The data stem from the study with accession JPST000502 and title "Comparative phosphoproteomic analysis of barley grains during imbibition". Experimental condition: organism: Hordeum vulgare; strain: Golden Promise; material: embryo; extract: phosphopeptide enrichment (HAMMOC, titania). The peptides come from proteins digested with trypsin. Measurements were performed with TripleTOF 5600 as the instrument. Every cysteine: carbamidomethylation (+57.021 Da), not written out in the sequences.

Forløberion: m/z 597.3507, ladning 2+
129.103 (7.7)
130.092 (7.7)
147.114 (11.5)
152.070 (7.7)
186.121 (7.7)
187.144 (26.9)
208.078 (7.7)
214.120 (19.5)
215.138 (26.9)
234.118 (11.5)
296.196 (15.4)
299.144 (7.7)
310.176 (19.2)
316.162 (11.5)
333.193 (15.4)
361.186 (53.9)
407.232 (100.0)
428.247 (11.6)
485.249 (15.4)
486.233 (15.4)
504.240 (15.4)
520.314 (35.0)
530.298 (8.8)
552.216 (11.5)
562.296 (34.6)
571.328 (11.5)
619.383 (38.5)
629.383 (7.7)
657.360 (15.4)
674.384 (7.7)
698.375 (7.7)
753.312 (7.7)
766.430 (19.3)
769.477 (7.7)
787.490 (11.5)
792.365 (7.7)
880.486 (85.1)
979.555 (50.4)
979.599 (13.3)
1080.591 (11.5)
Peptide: LTVNFVLPYK (high)
Calculated mass: 1192.6856 Da | Explained intensity: 67% | Bonds covered: 9 of 9 | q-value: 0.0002 | Observed mass: 1192.687 Da | Residues whose order the peaks leave open: none
Peak labels:
407.232 y3
880.486 y7
361.186 int(VNF)
979.555 y8
619.383 y5
520.314 y4
187.144 a2
215.138 b2
214.120 int(VN)
310.176 y2
296.196 b3-H2O
657.360 b6-NH3
428.247 b4
147.114 y1
1080.591 y9
129.103 y1-H2O
186.121 int(VN-CO)
674.384 b6